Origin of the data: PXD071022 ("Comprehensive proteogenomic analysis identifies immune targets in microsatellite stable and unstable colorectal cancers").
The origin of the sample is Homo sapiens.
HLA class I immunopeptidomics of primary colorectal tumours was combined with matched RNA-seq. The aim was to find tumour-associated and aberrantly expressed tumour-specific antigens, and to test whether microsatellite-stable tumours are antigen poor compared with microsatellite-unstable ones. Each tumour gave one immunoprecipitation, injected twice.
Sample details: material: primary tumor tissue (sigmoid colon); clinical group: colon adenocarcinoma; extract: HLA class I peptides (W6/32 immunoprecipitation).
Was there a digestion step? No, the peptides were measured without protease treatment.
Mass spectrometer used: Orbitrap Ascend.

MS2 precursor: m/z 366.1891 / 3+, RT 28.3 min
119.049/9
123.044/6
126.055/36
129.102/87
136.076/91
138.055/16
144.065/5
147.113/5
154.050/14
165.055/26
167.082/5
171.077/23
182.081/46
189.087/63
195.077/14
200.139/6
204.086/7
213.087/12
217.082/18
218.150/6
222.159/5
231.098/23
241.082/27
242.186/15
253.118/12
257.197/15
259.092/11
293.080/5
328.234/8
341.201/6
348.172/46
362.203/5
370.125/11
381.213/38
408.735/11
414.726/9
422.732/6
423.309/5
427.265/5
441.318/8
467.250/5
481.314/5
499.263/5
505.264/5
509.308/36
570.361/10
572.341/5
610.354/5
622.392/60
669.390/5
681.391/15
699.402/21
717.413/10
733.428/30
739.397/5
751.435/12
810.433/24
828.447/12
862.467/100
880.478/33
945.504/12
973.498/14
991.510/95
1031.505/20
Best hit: SEEELKKAY (secure)
Modifications: none
Molecular formula: C48H77N11O18
Theoretical neutral mass: 1095.5448 Da
Error: +0.6 ppm
From protein: DnaJ homolog subfamily C member 21 (DNAJC21, Q5F1R6)
Organism: Homo sapiens
Measured neutral mass: 1095.545 Da
Peak annotations: 136.076 imm Y, 182.081 y1, 189.087 a2, 200.139 int(KA), 217.082 b2, 231.098 int(EE-CO), 241.082 int(EE-H2O), 242.186 int(LK), 253.118 y2, 257.197 int(KK), 259.092 int(EE), 328.234 int(KKA), 381.213 y3, 441.318 int(LKKA), 505.264 y8++, 509.308 y4, 622.392 y5, 733.428 y6-H2O, 751.435 y6, 862.467 y7-H2O, 880.478 y7, 991.510 y8-H2O
Probably co-isolated: ALKNPPINTK/3 at m/z 365.89, with 147.113 y1, 362.203 y3, 427.265 b4, 572.341 y5, 669.390 y6